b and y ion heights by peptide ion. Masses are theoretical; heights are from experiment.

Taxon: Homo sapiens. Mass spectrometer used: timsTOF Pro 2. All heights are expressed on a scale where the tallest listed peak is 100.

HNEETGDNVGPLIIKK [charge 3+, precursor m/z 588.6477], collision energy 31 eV
275.208 39 [y2] | 356.260 55 [y6^2] | 381.152 34 [b3] | 384.771 40 [y7^2] | 388.292 42 [y3] | 449.170 45 [b8^2] | 498.704 90 [b9^2] | 501.376 25 [y4]
510.194 44 [b4] | 527.215 49 [b10^2] | 575.742 41 [b11^2] | 611.242 59 [b5] | 614.460 46 [y5] | 668.263 46 [b6] | 688.826 27 [b13^2] | 711.513 94 [y6]
768.534 89 [y7] | 783.290 62 [b7] | 867.603 16 [y8] | 897.333 100 [b8] | 981.646 21 [y9] | 996.402 28 [b9] | 1053.423 28 [b10]

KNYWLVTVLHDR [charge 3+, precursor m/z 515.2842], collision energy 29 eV
592.288 66 [b4] | 639.357 100 [y5] | 705.372 50 [b5] | 740.405 85 [y6] | 839.473 38 [y7] | 905.488 29 [b7] | 952.557 64 [y8]

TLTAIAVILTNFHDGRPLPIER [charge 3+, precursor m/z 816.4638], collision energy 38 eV
316.187 17 [b3] | 387.224 40 [b4] | 500.308 14 [b5] | 571.345 25 [b6] | 627.382 21 [y5] | 668.860 33 [y11^2] | 670.413 19 [b7] | 724.435 17 [y6]
725.881 44 [y12^2] | 776.405 85 [y13^2] | 783.497 41 [b8] | 832.947 61 [y14^2] | 889.489 100 [y15^2] | 896.582 10 [b9] | 937.558 18 [y8] | 939.023 47 [y16^2]
974.542 60 [y17^2] | 1031.084 49 [y18^2] | 1066.602 23 [y19^2] | 1117.126 61 [y20^2] | 1173.668 37 [y21^2]

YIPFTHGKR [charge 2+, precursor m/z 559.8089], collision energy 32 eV
360.235 47 [y3] | 497.294 38 [y4] | 598.342 25 [y5] | 745.410 30 [y6] | 842.463 100 [y7]

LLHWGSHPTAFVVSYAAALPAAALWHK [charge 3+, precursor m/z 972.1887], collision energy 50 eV
364.234 52 [b3] | 447.253 30 [y8^2] | 470.251 41 [y3] | 539.314 40 [y10^2] | 550.314 44 [b4] | 550.785 46 [b10^2] | 583.335 33 [y4] | 607.335 39 [b5]
624.320 50 [b11^2] | 654.372 38 [y5] | 673.854 52 [b12^2] | 694.367 53 [b6] | 723.388 62 [b13^2] | 725.409 30 [y6] | 735.399 59 [y14^2] | 766.904 62 [b14^2]
796.446 26 [y7] | 831.426 30 [b7] | 848.436 40 [b15^2] | 883.954 31 [b16^2] | 893.499 57 [y8] | 919.473 100 [b17^2] | 928.479 44 [b8] | 954.991 54 [b18^2]
1006.583 39 [y9] | 1011.533 35 [b19^2] | 1042.570 35 [y20^2] | 1077.620 57 [y10] | 1100.564 45 [b10] | 1148.657 56 [y11] | 1219.695 21 [y12] | 1247.632 21 [b11]
1346.700 15 [b12] | 1382.758 17 [y13] | 1445.769 24 [b13] | 1469.790 13 [y14] | 1532.801 28 [b14] | 1568.858 41 [y15]

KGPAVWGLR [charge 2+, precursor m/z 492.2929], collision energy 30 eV
288.203 24 [y2] | 345.224 22 [y3] | 531.304 58 [y4] | 630.372 64 [y5] | 639.361 10 [b6] | 696.383 16 [b7] | 701.409 53 [y6] | 798.462 28 [y7]
809.467 15 [b8] | 855.484 100 [y8]

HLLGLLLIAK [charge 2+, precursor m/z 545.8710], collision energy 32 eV
251.150 41 [b2] | 331.234 48 [y3] | 364.234 32 [b3] | 421.256 30 [b4] | 444.318 13 [y4] | 534.340 28 [b5] | 557.402 34 [y5] | 647.424 92 [b6]
670.486 27 [y6] | 727.508 42 [y7] | 760.508 83 [b7] | 840.592 100 [y8] | 873.592 39 [b8] | 944.629 27 [b9] | 953.676 23 [y9]

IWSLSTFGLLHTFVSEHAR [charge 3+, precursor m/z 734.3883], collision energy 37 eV
300.171 45 [b2] | 387.203 49 [b3] | 542.270 61 [y9^2] | 587.319 36 [b5] | 598.812 56 [y10^2] | 599.290 30 [y5] | 683.865 64 [y12^2] | 688.366 58 [b6]
698.358 33 [y6] | 807.923 89 [y14^2] | 845.426 42 [y7] | 845.454 64 [b15^2] | 851.439 80 [y15^2] | 892.456 49 [b8] | 907.981 34 [y16^2] | 946.474 62 [y8]
951.497 100 [y17^2] | 1044.537 31 [y18^2] | 1083.533 55 [y9] | 1196.617 28 [y10] | 1513.791 5 [y13]

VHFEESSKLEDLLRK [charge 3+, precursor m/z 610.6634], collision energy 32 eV
237.135 66 [b2] | 384.203 37 [b3] | 594.851 71 [y10^2] | 642.288 39 [b5] | 659.372 46 [y11^2] | 723.894 60 [y12^2] | 797.428 100 [y13^2] | 816.352 38 [b7]
865.957 56 [y14^2] | 1188.695 36 [y10] | 1317.737 31 [y11]

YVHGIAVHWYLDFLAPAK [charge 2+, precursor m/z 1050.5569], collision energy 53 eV
263.139 100 [b2] | 315.203 55 [y3] | 386.240 61 [y4] | 400.198 79 [b3] | 457.219 10 [b4] | 499.324 59 [y5] | 570.303 74 [b5] | 641.341 63 [b6]
646.392 31 [y6] | 740.409 58 [b7] | 761.419 49 [y7] | 874.503 90 [y8] | 877.468 69 [b8] | 1037.567 58 [y9] | 1063.547 48 [b9] | 1223.646 37 [y10]
1226.611 10 [b10] | 1360.705 61 [y11] | 1454.722 50 [b12] | 1459.773 9 [y12]

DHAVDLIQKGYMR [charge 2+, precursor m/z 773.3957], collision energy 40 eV
253.093 76 [b2] | 306.159 30 [y2] | 324.130 54 [b3] | 423.199 95 [b4] | 469.223 78 [y3] | 526.244 61 [y4] | 538.226 61 [b5] | 651.310 69 [b6]
654.339 55 [y5] | 764.394 100 [b7] | 782.398 85 [y6] | 892.452 45 [b8] | 895.482 68 [y7] | 1008.566 43 [y8] | 1020.547 18 [b9] | 1123.593 96 [y9]
1222.661 47 [y10] | 1293.698 44 [y11] | 1371.673 15 [b12]

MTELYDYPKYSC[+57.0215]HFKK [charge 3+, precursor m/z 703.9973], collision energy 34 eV
362.138 35 [b3] | 597.808 46 [y9^2] | 638.285 44 [b5] | 679.340 49 [y10^2] | 736.853 45 [y11^2] | 753.312 30 [b6] | 818.385 47 [y12^2] | 874.927 33 [y13^2]
939.448 100 [y14^2] | 969.461 27 [y7] | 989.972 49 [y15^2] | 1194.609 37 [y9]

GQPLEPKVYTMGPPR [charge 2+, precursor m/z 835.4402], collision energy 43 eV
369.224 83 [y3] | 396.224 77 [b4] | 525.267 100 [b5] | 557.286 28 [y5] | 658.334 66 [y6] | 821.397 66 [y7] | 849.483 43 [b8] | 920.466 98 [y8]
1012.546 85 [b9] | 1048.561 51 [y9] | 1145.614 64 [y10] | 1244.634 80 [b11] | 1274.656 50 [y11]

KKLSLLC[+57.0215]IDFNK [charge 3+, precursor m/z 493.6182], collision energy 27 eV
370.281 67 [b3] | 398.687 100 [y6^2] | 457.313 30 [b4] | 523.251 46 [y4] | 570.397 77 [b5] | 636.335 63 [y5] | 683.481 68 [b6] | 796.366 80 [y6]
843.512 32 [b7] | 909.450 33 [y7]